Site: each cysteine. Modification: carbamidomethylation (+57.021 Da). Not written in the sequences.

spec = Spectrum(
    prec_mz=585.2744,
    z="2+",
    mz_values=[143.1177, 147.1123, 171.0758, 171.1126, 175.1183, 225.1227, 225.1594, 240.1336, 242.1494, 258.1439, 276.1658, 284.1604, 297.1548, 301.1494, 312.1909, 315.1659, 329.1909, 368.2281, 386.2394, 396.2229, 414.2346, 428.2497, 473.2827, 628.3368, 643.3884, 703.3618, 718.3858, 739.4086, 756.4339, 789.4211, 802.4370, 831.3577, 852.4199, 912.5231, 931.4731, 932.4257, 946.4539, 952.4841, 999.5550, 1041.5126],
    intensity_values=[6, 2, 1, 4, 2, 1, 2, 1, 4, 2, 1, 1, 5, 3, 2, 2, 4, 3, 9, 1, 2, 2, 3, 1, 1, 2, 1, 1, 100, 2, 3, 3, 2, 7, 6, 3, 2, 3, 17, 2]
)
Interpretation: GCYAK[Formyl]NFGPK
Confidence: unlikely, 35%
Precursor neutral mass: 1168.534 Da
Annotated peaks: y1+ 147.1123; y3-NH3+ 284.1604; y6+ 718.3858; y7+ 789.4211; y8+ 952.4841

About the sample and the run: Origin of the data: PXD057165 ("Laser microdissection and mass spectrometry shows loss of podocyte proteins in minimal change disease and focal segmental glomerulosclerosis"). Organism of origin: Homo sapiens. Conditions of this sample: material: kidney glomeruli (laser-microdissected, FFPE biopsy); clinical group: membranous nephropathy. Protein cleavage by trypsin. Acquired on Q Exactive.